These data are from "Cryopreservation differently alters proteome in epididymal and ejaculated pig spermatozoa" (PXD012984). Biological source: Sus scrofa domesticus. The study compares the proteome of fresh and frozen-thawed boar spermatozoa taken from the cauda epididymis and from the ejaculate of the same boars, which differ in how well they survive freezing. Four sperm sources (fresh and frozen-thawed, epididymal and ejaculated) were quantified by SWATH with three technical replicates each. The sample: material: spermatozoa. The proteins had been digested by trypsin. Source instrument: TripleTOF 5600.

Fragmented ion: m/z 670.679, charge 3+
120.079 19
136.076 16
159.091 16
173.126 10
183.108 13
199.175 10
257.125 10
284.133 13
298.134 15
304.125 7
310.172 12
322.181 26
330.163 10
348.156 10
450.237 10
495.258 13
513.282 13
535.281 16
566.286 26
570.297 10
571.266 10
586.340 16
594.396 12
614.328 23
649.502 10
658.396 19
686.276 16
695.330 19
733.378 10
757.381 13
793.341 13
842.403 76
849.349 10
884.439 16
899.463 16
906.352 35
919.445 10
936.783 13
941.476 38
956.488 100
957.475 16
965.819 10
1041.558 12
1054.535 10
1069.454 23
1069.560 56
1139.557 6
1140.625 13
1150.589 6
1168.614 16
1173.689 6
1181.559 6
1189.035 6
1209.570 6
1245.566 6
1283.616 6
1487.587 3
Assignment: RADAVTLDGGLVFEAGQYK (0.99)
Modifications: none
Elemental formula: C89H140N24O29
Calculated mass: 2009.0218 Da
Intensity explained: 54%
Bonds covered: 11 of 18
Neutral mass: 2009.015 Da
Residues whose order the peaks leave open: R1-V5, D8-G9, G16-Q17, Y18-K19
Assignments:
120.079  immonium F
136.076  immonium Y
257.125  int. AGQ
310.172  y2+
330.163  int. TLD
348.156  int. FEA
450.237  b9++
495.258  y4+
513.282  b5+
535.281  b11++
566.286  y5+
614.328  b6+
695.330  y6+
842.403  y7+
899.463  b9+
941.476  y8+
956.488  b10+
1069.560  b11+
1150.589  y11-H2O+
1168.614  b12+
1283.616  y12+